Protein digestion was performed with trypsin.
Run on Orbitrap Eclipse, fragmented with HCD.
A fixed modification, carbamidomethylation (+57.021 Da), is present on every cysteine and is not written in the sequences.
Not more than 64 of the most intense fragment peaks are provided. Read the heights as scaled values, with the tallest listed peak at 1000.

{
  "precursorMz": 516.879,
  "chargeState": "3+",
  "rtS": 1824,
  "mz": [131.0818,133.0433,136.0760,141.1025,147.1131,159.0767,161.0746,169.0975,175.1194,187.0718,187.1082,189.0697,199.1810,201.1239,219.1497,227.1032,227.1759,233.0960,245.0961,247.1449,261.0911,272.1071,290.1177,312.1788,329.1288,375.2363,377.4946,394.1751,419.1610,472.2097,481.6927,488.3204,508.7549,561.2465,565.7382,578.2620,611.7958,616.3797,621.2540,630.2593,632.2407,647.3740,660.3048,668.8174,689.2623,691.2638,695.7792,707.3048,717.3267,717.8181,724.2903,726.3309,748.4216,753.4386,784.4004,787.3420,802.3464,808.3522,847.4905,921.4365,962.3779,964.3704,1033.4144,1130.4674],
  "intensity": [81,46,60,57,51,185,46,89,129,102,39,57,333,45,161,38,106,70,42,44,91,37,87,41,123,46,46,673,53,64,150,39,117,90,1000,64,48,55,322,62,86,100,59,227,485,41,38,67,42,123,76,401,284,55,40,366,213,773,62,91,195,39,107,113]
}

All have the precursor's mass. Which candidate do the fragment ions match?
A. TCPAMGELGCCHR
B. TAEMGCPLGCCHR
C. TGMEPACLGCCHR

C, namely TGMEPACLGCCHR. b and y ions matched in the spectrum: 7 for A, 7 for B and 17 for C.

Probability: 99%
Explained peaks:
131.08: a2+
133.04: Imm-C(cam)
159.08: b2+
175.12: y1+
272.11: b3-H2O+
290.12: b3+
312.18: y2+
329.13: int. PAC
419.16: b4+
472.21: y3+
481.69: y7++
565.74: y9++
621.25: y10-H2O++
630.26: y10++
632.24: y4+
689.26: y5+
695.78: y11++
724.29: y12++
802.35: y6+
962.38: y7+
1033.41: y8+
1130.47: y9+
Probably mixed in: IITEEMNGK [z=2] - y1+ 147.11, b2+ 227.18, y5+ 578.26, y6+ 707.30, y7+ 808.35, y8+ 921.44